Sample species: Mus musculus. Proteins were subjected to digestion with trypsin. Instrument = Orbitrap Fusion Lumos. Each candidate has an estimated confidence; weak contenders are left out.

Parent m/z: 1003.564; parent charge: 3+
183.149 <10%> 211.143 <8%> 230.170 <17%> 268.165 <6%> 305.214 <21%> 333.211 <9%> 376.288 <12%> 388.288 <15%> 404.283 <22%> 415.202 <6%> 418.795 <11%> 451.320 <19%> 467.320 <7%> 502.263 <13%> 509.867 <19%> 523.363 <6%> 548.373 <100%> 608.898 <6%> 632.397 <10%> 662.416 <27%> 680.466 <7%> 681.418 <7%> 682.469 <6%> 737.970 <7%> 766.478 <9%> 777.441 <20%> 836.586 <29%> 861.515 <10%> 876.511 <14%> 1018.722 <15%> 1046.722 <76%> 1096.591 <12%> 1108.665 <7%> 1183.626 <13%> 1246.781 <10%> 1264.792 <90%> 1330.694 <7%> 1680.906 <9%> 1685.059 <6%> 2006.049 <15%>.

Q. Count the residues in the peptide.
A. Its length is 18 residues.

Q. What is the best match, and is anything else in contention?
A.
#1 [TMTpro]-VK[TMTpro]PIW[Dioxidation]PIGM[Oxidation]FSGYVDNPK[TMTpro] (90%)

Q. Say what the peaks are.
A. 451.320 -> y1; 548.373 -> y2; 662.416 -> y3; 777.441 -> y4; 876.511 -> y5; 1096.591 -> y7; 1183.626 -> y8; 1330.694 -> y9; 404.283 -> b1; 836.586 -> b2; 418.795 -> b2++; 467.320 -> b3++; 1046.722 -> b4; 1264.792 -> b5; 681.418 -> b6++; 737.970 -> b7++; 766.478 -> b8++; 1246.781 -> b5-H2O; 376.288 -> a1; 1018.722 -> a4; 183.149 -> int. PI-CO; 211.143 -> int. PI; 268.165 -> int. PIG; 415.202 -> int. PIGM[Oxidation]; 861.515 -> int. K[TMTpro]PIW[Dioxidation]; 305.214 -> cleaved tag

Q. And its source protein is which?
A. Acyl-coenzyme A synthetase ACSM2, mitochondrial (Acsm2, Q8K0L3), residues 415 to 432.